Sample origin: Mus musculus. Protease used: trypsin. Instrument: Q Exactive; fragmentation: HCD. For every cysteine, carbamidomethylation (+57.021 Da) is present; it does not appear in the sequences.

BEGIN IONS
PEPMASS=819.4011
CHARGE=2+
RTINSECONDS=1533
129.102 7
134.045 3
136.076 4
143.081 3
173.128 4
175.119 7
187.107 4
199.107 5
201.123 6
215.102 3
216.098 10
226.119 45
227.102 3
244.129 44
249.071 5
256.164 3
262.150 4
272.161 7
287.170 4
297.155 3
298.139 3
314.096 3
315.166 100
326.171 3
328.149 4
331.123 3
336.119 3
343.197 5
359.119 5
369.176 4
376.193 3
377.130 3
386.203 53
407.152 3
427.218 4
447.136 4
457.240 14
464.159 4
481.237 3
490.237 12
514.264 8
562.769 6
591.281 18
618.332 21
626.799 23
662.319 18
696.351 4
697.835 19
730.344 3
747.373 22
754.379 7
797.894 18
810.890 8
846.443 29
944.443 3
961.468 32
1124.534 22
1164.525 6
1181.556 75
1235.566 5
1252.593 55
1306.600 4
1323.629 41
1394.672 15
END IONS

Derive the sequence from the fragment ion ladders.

The neutral mass calculated from the precursor m/z 819.4011 and charge 2+ is 1636.788 Da.

For the y series, read from the C-terminus and start from water plus a proton (19.018):
y1 175.119: +156.101 = R
y2 262.150: +87.031 = S
y3 376.193: +114.043 = N
y4 490.237: +114.044 = N
y5 618.332: +128.095 = K
y6 747.373: +129.041 = E
y7 846.443: +99.070 = V
y8 961.468: +115.025 = D
y9 1124.534: +163.066 = Y
y10 1181.556: +57.022 = G
y11 1252.593: +71.037 = A
y12 1323.629: +71.036 = A
y13 1394.672: +71.043 = A
From the last y ion to the whole peptide (MH+): 243.12 = tentatively D + K, or R + S, order unknown

From the N-terminus, the b series, with one proton (1.007) as its origin:
b2 244.129: +243.122 = tentatively D + K, or R + S, order unknown
b3 315.166: +71.037 = A
b4 386.203: +71.037 = A
b5 457.240: +71.037 = A
b6 514.264: +57.024 = G

What the steps support is {243.122}AAAGYDVEKNNSR; they leave the rest open.

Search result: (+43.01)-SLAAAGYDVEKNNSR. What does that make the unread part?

243.122 Da is (+43.01)-SL, whose residues add up to 243.122.
The peptide's calculated mass is 1636.781 Da.

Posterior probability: 90%
Ion assignments: immonium Y 136.076 | int. AA 143.081 | y_1 175.119 | int. DV-CO 187.107 | int. DV 215.102 | b_2-H2O 226.119 | b_2 244.129 | int. LAA 256.164 | y_2 262.150 | a_3 287.170 | b_3-H2O 297.155 | b_3 315.166 | int. GYD 336.119 | y_3 376.193 | b_4 386.203 | b_5 457.240 | y_8^2 481.237 | y_4 490.237 | b_6 514.264 | y_9^2 562.769 | y_10^2 591.281 | y_5 618.332 | y_11^2 626.799 | y_12^2 662.319 | y_13^2 697.835 | y_6-NH3 730.344 | y_6 747.373 | y_14^2 754.379 | precursor-NH3^2 810.890 | y_7 846.443 | y_8-NH3 944.443 | y_8 961.468 | y_9 1124.534 | y_10-NH3 1164.525 | y_10 1181.556 | y_11-NH3 1235.566 | y_11 1252.593 | y_12-NH3 1306.600 | y_12 1323.629 | y_13 1394.672